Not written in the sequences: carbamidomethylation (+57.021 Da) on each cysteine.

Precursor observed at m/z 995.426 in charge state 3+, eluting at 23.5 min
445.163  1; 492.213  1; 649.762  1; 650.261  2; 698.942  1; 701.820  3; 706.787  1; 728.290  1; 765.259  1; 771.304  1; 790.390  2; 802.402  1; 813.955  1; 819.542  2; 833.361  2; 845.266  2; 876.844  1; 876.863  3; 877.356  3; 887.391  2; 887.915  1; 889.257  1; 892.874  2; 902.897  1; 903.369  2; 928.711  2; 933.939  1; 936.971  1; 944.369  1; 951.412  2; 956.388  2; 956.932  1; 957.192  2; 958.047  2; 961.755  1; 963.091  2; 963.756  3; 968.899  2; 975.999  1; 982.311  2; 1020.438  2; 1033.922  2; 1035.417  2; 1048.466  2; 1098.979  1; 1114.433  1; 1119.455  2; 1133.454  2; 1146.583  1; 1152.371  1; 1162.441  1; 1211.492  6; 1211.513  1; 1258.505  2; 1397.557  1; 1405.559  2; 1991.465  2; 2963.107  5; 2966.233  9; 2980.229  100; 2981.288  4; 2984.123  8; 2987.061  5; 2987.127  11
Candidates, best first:
1. HAGSPPGSVEEPSPGGENSPGGGGS(ph)PCLSSR [leaning]
2. HAGSPPGSVEEPSPGGENSPGGGGSPCLS(ph)SR [doubtful]
3. HAGSPPGSVEEPSPGGENSPGGGGSPCLSS(ph)R [doubtful]
Protein's organism: Homo sapiens; Precursor neutral mass: 2983.256 Da
Assignments (top candidate):
  1211.492 y12
  876.863 y18(2+)
  887.391 b19(2+)
  1405.559 b30(2+)
  1133.454 b25(2+)
  650.261 y13(2+) isotope
  1048.466 b11
  790.390 b9
  968.899 y20(2+)
  706.787 y14(2+)
  771.304 y15(2+)
  1114.433 y11
  649.762 y13(2+)

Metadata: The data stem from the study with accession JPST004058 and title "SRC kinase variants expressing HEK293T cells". The sample was taken from Homo sapiens. Recorded for this sample: strain: HEK293T; material: cell lysate; extract: TiO2 phosphopeptide enrichment; genotype: GFP only (control). Cleaved with trypsin.